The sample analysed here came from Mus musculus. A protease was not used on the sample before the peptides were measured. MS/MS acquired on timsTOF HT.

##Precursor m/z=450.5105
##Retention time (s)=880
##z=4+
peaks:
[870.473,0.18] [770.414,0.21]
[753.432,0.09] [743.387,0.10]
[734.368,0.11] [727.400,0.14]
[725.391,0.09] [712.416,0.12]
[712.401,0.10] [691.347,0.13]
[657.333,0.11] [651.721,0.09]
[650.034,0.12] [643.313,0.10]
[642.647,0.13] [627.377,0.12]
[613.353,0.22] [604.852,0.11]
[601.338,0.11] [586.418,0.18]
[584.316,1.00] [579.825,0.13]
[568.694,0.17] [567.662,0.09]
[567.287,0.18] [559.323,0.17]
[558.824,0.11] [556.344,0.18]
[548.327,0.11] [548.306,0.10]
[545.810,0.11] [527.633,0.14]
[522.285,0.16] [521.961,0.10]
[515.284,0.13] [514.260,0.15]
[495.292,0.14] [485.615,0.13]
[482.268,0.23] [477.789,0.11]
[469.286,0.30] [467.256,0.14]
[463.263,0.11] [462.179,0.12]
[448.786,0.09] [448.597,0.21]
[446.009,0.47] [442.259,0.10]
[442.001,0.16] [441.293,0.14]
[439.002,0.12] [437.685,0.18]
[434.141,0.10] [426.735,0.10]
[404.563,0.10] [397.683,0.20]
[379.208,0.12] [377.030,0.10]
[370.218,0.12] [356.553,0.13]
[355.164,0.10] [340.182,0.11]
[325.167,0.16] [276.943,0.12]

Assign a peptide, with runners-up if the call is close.
RVNVDKVLERDQKLS (secure, 99%)

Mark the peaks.
- 370.218: b3
- 441.293: a4
- 446.009: precursor-H2O++++
- 469.286: b4
- 514.260: internal LERD
- 515.284: y13+++
- 527.633: b13+++
- 548.306: y14+++
- 567.287: b5-NH3
- 584.316: b5